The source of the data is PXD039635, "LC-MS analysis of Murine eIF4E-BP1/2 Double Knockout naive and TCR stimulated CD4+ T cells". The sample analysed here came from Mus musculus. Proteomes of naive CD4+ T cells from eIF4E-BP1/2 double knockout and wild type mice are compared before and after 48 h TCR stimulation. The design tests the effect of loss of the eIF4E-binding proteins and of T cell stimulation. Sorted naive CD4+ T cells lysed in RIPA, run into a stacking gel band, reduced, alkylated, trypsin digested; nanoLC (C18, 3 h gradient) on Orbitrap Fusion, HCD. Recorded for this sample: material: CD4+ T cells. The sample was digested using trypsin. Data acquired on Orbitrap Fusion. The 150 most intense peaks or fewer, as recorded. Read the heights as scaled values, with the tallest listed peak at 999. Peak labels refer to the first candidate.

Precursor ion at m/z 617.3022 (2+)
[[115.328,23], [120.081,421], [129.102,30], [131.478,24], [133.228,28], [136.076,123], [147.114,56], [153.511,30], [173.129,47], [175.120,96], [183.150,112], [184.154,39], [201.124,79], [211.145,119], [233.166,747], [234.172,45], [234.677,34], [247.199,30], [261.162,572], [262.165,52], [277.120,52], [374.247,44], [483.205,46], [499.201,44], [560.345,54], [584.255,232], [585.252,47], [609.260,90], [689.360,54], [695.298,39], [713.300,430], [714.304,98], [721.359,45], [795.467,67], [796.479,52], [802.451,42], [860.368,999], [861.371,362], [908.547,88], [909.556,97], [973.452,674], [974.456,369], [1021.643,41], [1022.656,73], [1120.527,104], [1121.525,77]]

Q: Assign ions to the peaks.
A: [(175.120, "y1"), (483.205, "y3"), (584.255, "y4"), (713.300, "y5"), (860.368, "y6"), (973.452, "y7"), (1120.527, "y8"), (261.162, "b2"), (374.247, "b3"), (233.166, "a2"), (277.120, "int(FE)"), (120.081, "immonium F"), (234.172, "a2 13C"), (262.165, "b2 13C"), (714.304, "y5 13C"), (861.371, "y6 13C"), (974.456, "y7 13C"), (1121.525, "y8 13C")]

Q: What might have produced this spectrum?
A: LFIFETFC(+58.01)R (confidence 0.99)

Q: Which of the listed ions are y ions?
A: y1, y3, y4, y5, y6, y7 and y8.

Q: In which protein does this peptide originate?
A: Eukaryotic translation initiation factor 3 subunit E (Eif3e, P60229), residues 338 to 346.